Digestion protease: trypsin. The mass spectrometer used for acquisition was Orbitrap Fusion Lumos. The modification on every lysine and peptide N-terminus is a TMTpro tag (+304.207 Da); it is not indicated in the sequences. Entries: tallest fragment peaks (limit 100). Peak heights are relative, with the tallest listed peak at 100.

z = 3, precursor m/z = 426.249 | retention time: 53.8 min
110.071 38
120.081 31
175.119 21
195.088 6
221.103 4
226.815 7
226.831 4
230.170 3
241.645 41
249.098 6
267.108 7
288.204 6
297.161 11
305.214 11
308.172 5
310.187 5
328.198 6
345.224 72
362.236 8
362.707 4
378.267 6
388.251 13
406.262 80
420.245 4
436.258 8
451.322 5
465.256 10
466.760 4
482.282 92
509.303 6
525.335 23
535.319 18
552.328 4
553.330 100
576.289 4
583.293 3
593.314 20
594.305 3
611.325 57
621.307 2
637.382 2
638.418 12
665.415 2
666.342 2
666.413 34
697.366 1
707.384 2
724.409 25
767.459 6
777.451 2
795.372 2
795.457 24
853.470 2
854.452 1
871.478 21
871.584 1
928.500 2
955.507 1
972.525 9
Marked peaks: 175.12: y(1); 288.20: y(2); 345.22: y(3); 482.28: y(4); 241.65: y(4)^2; 611.33: y(5); 724.41: y(6); 362.71: y(6)^2; 871.48: y(7); 406.26: b(1); 553.33: b(2); 666.41: b(3); 795.46: b(4); 466.76: b(5)^2; 328.20: y(3)-17; 465.26: y(4)-17; 593.31: y(5)-18; 297.16: y(5)-18^2; 707.38: y(6)-17; 853.47: y(7)-18; 854.45: y(7)-17; 535.32: b(2)-18; 777.45: b(4)-18; 378.27: a(1); 525.34: a(2); 638.42: a(3); 767.46: a(4); 420.25: precursor-18^3; 195.09: int(HG); 249.10: int(EH-18); 267.11: int(EH); 308.17: int(HGI); 110.07: imm. H; 120.08: imm. F; 305.21: tag ion
Shortlist:
  TFLEHGIR (confidence 99%)
Modifications: only the fixed ones | Elemental formula: C52[13C]7H94N14[15N]2O15 | Matched intensity: 89% | Neutral mass: 1275.725 Da | Order not fixed by the main ion series: none